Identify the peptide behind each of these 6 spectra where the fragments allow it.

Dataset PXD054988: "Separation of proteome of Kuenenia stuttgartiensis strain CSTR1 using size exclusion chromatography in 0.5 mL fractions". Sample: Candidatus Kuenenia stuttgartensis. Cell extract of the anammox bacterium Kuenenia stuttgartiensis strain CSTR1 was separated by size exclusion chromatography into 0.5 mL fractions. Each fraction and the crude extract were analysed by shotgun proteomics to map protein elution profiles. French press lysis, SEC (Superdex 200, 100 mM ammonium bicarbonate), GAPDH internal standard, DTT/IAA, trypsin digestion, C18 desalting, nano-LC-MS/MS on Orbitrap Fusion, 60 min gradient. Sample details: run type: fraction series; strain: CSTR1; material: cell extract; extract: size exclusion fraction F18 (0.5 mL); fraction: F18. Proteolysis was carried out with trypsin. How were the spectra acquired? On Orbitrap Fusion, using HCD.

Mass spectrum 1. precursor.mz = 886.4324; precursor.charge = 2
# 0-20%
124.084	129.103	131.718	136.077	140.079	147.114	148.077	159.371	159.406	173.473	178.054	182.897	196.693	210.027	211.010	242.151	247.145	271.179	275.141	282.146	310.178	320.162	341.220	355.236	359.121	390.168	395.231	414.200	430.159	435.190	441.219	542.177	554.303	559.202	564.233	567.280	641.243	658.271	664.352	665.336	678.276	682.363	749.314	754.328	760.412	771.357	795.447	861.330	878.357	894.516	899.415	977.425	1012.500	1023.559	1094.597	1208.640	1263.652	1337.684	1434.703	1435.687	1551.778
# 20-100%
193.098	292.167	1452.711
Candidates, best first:
1) [+57.0215]-YVDENAEVIQIMYK: 0.70
Identified fragments:
129.103: y_1-H2O
136.077: Y immonium
147.114: y_1
193.098: a_1
242.151: internal-IQ
292.167: a_2
310.178: y_2
320.162: b_2
341.220: internal-VIQ
355.236: internal-IQI
359.121: internal-DEN
414.200: internal-NAEV
430.159: internal-DENA
435.190: b_3
441.219: y_3
554.303: y_4
564.233: b_4
665.336: y_5-NH3
678.276: b_5
682.363: y_5
749.314: b_6
795.447: y_6
861.330: b_7-NH3
878.357: b_7
894.516: y_7
977.425: b_8
1023.559: y_8
1094.597: y_9
1208.640: y_10
1337.684: y_11
1434.703: y_12-H2O
1435.687: y_12-NH3
1452.711: y_12
1551.778: y_13

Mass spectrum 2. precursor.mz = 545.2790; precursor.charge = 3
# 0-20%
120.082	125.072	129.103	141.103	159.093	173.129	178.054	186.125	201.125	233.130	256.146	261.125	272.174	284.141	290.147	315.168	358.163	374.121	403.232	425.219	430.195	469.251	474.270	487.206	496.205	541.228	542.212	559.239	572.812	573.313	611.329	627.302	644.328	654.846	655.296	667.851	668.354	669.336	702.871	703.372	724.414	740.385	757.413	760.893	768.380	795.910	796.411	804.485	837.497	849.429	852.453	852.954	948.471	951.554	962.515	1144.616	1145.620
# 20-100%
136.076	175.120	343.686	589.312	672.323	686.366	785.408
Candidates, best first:
1) [+57.0215]-KEDEILYPWIDR: 0.80
2) KE[+57.0215]DEILYPWIDR: 0.05
The site of the modification is ambiguous.
From protein: Hemerythrin HHE cation binding domain protein (KsCSTR_40340, Q1Q7N9) | Protein positions: 208-219
Identified fragments (first sequence):
136.076: Y immonium
159.093: W immonium
175.120: y_1
186.125: b_1
233.130: internal-YP-CO
256.146: internal-PW-CO
261.125: internal-YP
284.141: internal-PW
290.147: y_2
315.168: b_2
343.686: y_5++
358.163: internal-DEI
374.121: internal-EDE
403.232: y_3
425.219: y_6++
430.195: b_3
487.206: internal-EDEI
541.228: b_4-H2O
542.212: b_4-NH3
559.239: b_4
589.312: y_4
644.328: a_5
655.296: b_5-NH3
668.354: y_5-H2O
669.336: y_5-NH3
672.323: b_5
686.366: y_5
757.413: a_6
768.380: b_6-NH3
785.408: b_6
849.429: y_6
948.471: b_7
962.515: y_7

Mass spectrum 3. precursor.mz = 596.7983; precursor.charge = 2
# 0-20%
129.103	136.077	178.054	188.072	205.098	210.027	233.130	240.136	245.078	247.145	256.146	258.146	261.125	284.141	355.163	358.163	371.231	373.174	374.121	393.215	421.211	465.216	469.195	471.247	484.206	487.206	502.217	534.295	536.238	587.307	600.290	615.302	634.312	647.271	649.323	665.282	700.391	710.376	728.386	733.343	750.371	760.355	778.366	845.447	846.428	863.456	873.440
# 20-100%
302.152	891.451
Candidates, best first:
1) KEDEILYPW: 0.99
From protein: Hemerythrin HHE cation binding domain protein (KsCSTR_40340, Q1Q7N9) | Protein positions: 208-216 | Termini: one end was not made by the enzyme | Order not fixed by the main ion series: K1-E2
Identified fragments:
136.077: Y immonium
205.098: y_1
233.130: internal-YP-CO
240.136: b_2-H2O
245.078: internal-ED
258.146: b_2
261.125: internal-YP
284.141: y_2-H2O
302.152: y_2
355.163: b_3-H2O
358.163: internal-DEI
373.174: b_3
374.121: internal-EDE
465.216: y_3
471.247: internal-DEIL
484.206: b_4-H2O
487.206: internal-EDEI
502.217: b_4
587.307: a_5
615.302: b_5
700.391: a_6
710.376: b_6-H2O
728.386: b_6
863.456: a_7
873.440: b_7-H2O
891.451: b_7

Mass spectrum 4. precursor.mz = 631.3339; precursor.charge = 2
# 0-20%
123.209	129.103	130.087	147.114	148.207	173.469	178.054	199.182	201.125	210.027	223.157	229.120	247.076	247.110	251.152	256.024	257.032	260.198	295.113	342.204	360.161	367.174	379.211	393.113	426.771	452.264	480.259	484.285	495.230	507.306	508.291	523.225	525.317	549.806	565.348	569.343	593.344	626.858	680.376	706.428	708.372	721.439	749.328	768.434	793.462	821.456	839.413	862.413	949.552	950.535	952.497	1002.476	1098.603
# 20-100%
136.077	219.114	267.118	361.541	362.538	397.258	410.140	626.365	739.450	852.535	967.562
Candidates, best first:
1) YMDLLTQHIK: 0.99
From protein: Hemerythrin HHE cation binding domain protein (KsCSTR_40340, Q1Q7N9) | Protein positions: 198-207 | Termini: one end was not made by the enzyme | Order not fixed by the main ion series: none
Identified fragments:
129.103: y_1-H2O
130.087: y_1-NH3
136.077: Y immonium
147.114: y_1
201.125: internal-DL-CO
223.157: internal-HI-CO
229.120: internal-DL
247.076: internal-MD
251.152: internal-HI
260.198: y_2
267.118: a_2
295.113: b_2
342.204: internal-DLL
360.161: internal-MDL
367.174: internal-TQH
379.211: internal-QHI
397.258: y_3
410.140: b_3
426.771: y_7++
480.259: internal-LTQH
484.285: y_8++
495.230: a_4
507.306: y_4-H2O
508.291: y_4-NH3
523.225: b_4
525.317: y_4
549.806: y_9++
626.365: y_5
721.439: y_6-H2O
739.450: y_6
852.535: y_7
949.552: y_8-H2O
950.535: y_8-NH3
967.562: y_8
1002.476: b_8
1098.603: y_9

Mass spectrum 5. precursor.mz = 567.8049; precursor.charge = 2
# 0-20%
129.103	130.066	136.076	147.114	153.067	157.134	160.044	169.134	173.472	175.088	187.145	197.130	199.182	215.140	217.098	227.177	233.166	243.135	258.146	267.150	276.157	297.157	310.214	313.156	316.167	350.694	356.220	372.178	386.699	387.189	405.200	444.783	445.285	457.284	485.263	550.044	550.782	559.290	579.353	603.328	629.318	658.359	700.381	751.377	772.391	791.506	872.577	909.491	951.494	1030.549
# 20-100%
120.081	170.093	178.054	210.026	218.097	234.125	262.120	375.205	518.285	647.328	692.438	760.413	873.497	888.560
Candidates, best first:
1) NFIIELEEK: 0.99
From protein: Hemerythrin HHE cation binding domain protein (KsCSTR_40340, Q1Q7N9) | Protein positions: 250-258 | Termini: one end was not made by the enzyme | Order not fixed by the main ion series: N1-F2
Identified fragments:
120.081: F immonium
129.103: y_1-H2O
147.114: y_1
199.182: internal-II-CO
215.140: internal-IE-CO
227.177: internal-II
234.125: a_2
243.135: internal-IE
258.146: y_2-H2O
262.120: b_2
276.157: y_2
356.220: internal-IIE
372.178: internal-ELE
375.205: b_3
387.189: y_3-H2O
405.200: y_3
485.263: internal-IELE
518.285: y_4
559.290: prec-NH3++
629.318: y_5-H2O
647.328: y_5
760.413: y_6
873.497: y_7

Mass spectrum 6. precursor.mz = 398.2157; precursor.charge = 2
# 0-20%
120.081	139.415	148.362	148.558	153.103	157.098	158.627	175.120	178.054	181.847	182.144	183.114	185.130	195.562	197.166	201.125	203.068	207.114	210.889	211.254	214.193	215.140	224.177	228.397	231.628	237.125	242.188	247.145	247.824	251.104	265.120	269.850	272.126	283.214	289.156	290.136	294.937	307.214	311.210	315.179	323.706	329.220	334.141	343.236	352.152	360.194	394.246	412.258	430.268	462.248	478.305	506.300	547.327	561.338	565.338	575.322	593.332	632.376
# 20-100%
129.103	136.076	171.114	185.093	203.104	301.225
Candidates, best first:
1) KITYSPS: 0.90
From protein: Hemerythrin HHE cation binding domain protein (KsCSTR_40340, Q1Q7N9) | Protein positions: 86-92 | Termini: one end was not made by the enzyme | Order not fixed by the main ion series: K1-I2, P6-S7
Identified fragments:
136.076: Y immonium
185.093: y_2-H2O
203.104: y_2
214.193: a_2
224.177: b_2-H2O
242.188: b_2
272.126: y_3-H2O
290.136: y_3
334.141: internal-TYS-H2O
343.236: b_3
352.152: internal-TYS
478.305: a_4
506.300: b_4
565.338: a_5
575.322: b_5-H2O
593.332: b_5